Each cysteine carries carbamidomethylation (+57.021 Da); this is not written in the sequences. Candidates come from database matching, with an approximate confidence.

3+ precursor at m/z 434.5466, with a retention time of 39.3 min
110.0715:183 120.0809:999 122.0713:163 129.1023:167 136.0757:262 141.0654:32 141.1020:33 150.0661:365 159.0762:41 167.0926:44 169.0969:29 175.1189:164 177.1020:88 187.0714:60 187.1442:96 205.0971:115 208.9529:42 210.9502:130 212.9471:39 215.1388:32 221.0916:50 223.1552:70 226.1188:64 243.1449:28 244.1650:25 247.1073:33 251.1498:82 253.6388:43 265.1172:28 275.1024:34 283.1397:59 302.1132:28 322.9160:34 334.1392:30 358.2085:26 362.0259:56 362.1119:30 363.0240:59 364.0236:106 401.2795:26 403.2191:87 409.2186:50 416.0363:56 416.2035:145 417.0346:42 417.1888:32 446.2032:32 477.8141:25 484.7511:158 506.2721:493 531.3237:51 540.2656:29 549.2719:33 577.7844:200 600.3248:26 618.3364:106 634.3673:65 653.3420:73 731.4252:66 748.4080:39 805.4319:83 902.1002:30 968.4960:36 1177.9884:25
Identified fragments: 175.1189 = y1, 409.2186 = y3, 506.2721 = y4, 253.6388 = y4 2+, 634.3673 = y5, 748.4080 = y6, 805.4319 = y7, 403.2191 = y7 2+, 968.4960 = y8, 484.7511 = y8 2+, 549.2719 = y9 2+, 577.7844 = y10 2+, 205.0971 = b2, 334.1392 = b3, 540.2656 = y9-H2O 2+, 177.1020 = a2, 159.0762 = int(GE-CO), 187.0714 = int(GE), 221.0916 = int(YG), 243.1449 = int(NK), 120.0809 = Imm-F, 136.0757 = Imm-Y
Peptide: FGEYGNKPSFR (99%)
Modifications: none | Molecular formula: C60H84N16O17 | Theoretical neutral mass: 1300.6200 Da | Matched intensity: 53% | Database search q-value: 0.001 | Protein match: 28 kDa ribonucleoprotein (A0A0F7SR41) | Taxon: Phaffia rhodozyma | Neutral mass: 1300.618 Da | Order taken from the database: S9-F10

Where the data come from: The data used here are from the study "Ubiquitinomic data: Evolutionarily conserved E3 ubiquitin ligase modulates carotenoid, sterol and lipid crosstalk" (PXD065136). The biological material was derived from Phaffia rhodozyma. Experimental condition: strain: CBS 6938; material: cells; time: 12 h culture; extract: K-ε-GG ubiquitin remnant peptide enrichment. Proteolysis: trypsin. Run on Q Exactive HF-X, fragmented with HCD.